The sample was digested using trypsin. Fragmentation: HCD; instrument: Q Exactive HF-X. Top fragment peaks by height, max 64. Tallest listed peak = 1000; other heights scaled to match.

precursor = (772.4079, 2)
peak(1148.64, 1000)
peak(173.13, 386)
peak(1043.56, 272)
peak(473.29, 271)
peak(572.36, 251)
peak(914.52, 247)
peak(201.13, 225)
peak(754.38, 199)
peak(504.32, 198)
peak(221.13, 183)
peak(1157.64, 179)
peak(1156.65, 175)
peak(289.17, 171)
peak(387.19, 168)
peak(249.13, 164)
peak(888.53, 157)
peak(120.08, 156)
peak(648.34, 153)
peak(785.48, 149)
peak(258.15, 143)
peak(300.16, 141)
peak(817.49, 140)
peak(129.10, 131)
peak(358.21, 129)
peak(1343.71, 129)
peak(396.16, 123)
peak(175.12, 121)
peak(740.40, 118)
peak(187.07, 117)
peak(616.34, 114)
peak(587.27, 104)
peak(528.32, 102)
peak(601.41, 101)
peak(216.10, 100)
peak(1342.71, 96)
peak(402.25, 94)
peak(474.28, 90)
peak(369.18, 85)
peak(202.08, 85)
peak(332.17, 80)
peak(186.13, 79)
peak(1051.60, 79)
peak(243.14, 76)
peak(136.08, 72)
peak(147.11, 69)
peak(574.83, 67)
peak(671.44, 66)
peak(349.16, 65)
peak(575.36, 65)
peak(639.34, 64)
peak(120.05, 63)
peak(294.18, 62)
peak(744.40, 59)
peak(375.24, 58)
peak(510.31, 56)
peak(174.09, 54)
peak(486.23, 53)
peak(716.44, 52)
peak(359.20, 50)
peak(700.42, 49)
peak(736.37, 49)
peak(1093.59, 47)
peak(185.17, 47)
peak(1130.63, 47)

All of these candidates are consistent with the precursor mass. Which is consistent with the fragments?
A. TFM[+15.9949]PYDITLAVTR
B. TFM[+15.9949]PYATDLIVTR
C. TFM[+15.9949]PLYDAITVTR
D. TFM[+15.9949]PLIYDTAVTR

The answer is B.

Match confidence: 0.99
Fragment ions: 120.08 is immonium F; 136.08 is immonium Y; 175.12 is y1+; 221.13 is a2+; 249.13 is b2+; 332.17 is b3-CH4SO+; 358.21 is y3-NH3+; 375.24 is y3+; 396.16 is b3+; 574.83 is y10++; 601.41 is y5+; 616.34 is y11-CH4SO++; 639.34 is y11-H2O++; 648.34 is y11++; 716.44 is y6+; 740.40 is precursor-CH4SO++; 817.49 is y7+; 888.53 is y8+; 1051.60 is y9+; 1130.63 is y10-H2O+; 1148.64 is y10+
Probably co-isolated: SLGELEENVVAINR [z=2] - 201.13 is b2+; 258.15 is b3+; 289.17 is y2+; 387.19 is b4+; 402.25 is y3+; 473.29 is y4+; 572.36 is y5+; 785.48 is y7+; 914.52 is y8+; 1043.56 is y9+; 1156.65 is y10+; 1342.71 is y12+